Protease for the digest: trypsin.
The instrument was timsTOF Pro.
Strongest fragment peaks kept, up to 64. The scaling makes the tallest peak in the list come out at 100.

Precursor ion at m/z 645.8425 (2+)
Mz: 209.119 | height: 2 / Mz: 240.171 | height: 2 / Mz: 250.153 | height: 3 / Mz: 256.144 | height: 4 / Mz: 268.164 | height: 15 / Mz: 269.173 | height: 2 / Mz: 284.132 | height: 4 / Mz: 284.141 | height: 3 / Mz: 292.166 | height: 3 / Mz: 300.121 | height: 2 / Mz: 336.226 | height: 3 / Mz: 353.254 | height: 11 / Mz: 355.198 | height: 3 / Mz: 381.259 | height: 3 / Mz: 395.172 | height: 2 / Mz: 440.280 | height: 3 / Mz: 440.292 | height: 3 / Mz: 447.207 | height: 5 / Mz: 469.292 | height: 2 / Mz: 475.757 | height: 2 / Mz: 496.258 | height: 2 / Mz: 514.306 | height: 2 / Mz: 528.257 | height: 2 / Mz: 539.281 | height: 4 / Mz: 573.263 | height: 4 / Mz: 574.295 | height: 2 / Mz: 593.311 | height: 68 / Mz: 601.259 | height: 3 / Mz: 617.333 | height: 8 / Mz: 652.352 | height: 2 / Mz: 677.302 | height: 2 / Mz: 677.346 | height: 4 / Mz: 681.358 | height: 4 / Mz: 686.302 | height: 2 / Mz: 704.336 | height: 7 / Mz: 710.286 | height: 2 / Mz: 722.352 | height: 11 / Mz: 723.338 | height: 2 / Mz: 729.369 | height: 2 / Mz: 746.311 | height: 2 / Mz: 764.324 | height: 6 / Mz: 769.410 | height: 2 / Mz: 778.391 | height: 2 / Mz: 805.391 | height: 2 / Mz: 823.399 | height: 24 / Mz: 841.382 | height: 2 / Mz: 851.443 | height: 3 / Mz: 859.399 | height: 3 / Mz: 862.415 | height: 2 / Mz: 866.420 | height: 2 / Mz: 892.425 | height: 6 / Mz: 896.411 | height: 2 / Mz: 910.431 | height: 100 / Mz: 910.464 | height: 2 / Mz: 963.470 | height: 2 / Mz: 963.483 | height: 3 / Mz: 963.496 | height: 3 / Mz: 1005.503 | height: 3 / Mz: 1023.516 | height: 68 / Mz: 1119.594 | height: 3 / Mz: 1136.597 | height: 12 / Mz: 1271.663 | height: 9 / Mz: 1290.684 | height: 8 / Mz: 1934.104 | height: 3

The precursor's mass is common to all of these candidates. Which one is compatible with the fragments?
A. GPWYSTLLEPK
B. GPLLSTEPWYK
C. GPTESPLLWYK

B
Compare the matched b and y ions: 4 for A, 9 for B and 3 for C.

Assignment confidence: secure
Fragment ions: 240.171 a3; 250.153 b3-18; 256.144 internal PW-28; 268.164 b3; 284.141 internal PW; 292.166 y2-18; 447.207 y7-17(2+); 496.258 y3; 593.311 y4; 617.333 y10(2+); 704.336 y5-18; 722.352 y5; 805.391 y6-18; 823.399 y6; 892.425 y7-18; 910.431 y7; 963.496 b9-18; 1005.503 y8-18; 1023.516 y8; 1136.597 y9